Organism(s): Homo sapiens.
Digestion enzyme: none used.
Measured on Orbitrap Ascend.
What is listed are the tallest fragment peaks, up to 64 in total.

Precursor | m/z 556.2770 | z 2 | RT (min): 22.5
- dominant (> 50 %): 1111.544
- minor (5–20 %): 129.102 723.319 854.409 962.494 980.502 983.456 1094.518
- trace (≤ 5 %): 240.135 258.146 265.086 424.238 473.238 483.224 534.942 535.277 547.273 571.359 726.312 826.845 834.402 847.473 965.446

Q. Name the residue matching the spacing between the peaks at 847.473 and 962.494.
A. That is a gap of 115.021, so it matches aspartate (D) (residue mass 115.027).

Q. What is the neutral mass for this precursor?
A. It comes to 1110.539 Da, via (m/z − 1.00728) × 2.

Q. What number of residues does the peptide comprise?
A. Peptide length = 9 residues.

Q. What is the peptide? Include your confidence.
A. KEKGKFEDM, 99%

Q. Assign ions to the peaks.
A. 240.135 (b2-H2O), 258.146 (b2), 265.086 (y2), 424.238 (b7++), 473.238 (b8-NH3++), 483.224 (y8-H2O++), 547.273 (parent-H2O++), 571.359 (b5), 726.312 (y6), 847.473 (b7), 854.409 (y7), 962.494 (b8), 965.446 (y8-H2O), 983.456 (y8), 1111.544 (parent)